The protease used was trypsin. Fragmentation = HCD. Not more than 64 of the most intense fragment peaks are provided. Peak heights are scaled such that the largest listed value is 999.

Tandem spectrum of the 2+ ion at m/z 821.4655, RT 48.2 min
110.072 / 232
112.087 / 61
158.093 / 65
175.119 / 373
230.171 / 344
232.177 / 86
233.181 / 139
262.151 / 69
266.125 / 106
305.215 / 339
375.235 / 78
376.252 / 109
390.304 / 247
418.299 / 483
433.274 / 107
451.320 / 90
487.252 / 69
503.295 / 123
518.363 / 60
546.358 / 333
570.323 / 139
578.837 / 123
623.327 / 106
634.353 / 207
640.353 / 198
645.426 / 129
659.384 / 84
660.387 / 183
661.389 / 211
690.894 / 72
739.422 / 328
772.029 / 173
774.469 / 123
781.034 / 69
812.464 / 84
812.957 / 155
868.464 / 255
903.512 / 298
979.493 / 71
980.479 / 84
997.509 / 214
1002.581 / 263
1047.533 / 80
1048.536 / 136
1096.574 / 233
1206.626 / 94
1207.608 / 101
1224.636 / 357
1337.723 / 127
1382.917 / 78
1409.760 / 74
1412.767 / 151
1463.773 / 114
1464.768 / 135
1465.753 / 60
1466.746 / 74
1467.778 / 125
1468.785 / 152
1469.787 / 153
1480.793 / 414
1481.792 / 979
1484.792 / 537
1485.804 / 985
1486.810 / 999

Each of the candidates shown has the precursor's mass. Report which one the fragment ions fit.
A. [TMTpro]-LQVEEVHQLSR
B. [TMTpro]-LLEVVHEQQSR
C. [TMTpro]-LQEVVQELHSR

Answer: A

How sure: 0.99
Peak identities: 418.299 b1+ | 175.119 y1+ | 1224.636 y10+ | 305.215 tag ion | 546.358 b2+ | 739.422 y6+ | 903.512 b5+ | 1002.581 b6+ | 868.464 y7+ | 390.304 a1+ | 1096.574 y9+ | 110.072 imm(H) | 997.509 y8+ | 634.353 b8++ | 640.353 y5+ | 812.957 prec-NH3++ | 570.323 b7++ | 645.426 b3+ | 774.469 b4+ | 503.295 y4+ | 266.125 internal HQ | 623.327 y5-NH3+ | 1207.608 y10-NH3+ | 1206.626 y10-H2O+ | 812.464 prec-H2O++ | 980.479 y8-NH3+ | 375.235 y3+ | 690.894 b9++ | 979.493 y8-H2O+ | 262.151 y2+ | 158.093 y1-NH3+ | 112.087 imm(R-NH3) | 518.363 a2+